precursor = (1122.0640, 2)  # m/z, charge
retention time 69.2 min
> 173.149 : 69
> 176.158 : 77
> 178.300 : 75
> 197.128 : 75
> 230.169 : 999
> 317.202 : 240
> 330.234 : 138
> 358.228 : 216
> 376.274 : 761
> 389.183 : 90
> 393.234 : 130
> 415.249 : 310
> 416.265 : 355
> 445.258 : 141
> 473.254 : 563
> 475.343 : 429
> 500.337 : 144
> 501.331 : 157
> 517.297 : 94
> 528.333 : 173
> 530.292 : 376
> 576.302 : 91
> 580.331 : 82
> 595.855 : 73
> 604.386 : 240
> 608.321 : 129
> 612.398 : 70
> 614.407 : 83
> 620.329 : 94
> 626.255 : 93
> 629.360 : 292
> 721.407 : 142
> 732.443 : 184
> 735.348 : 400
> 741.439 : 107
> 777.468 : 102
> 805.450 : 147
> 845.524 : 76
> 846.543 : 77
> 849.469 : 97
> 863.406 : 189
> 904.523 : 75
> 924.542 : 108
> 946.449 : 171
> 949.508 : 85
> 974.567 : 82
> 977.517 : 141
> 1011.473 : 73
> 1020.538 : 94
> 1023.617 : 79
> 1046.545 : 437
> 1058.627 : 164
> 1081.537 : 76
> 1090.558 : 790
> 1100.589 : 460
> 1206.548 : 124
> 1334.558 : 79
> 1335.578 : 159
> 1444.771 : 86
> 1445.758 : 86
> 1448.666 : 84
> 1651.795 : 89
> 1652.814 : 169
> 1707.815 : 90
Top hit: [TMT6plex]-QDFDQMM[Oxidation]QEIQEVK[TMT6plex], 45%; or [TMT6plex]-QDFDQM[Oxidation]MQEIQEVK[TMT6plex], 45%
Positional isomers that this scan does not fully resolve.
Observed mass: 2242.113 Da
Assigned peaks, taking the likeliest candidate: 230.169 cleaved tag, 376.274 y1, 473.254 b2, 475.343 y2, 735.348 b4, 604.386 y3, 358.228 b1, 863.406 b5, 732.443 y4, 445.258 a2, 330.234 a1, 1444.771 y10-CH4SO, 974.567 y6, 845.524 y5

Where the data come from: The study covers Homo sapiens and Mus musculus. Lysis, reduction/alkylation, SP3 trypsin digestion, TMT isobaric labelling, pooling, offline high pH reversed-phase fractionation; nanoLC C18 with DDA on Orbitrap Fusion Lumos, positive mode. Sample details: method: TMT isobaric labelling, high pH reversed-phase fractionation, nanoLC-MS/MS DDA; fraction: fraction 11. Digestion enzyme: trypsin. The technique used to fragment the peptides was HCD.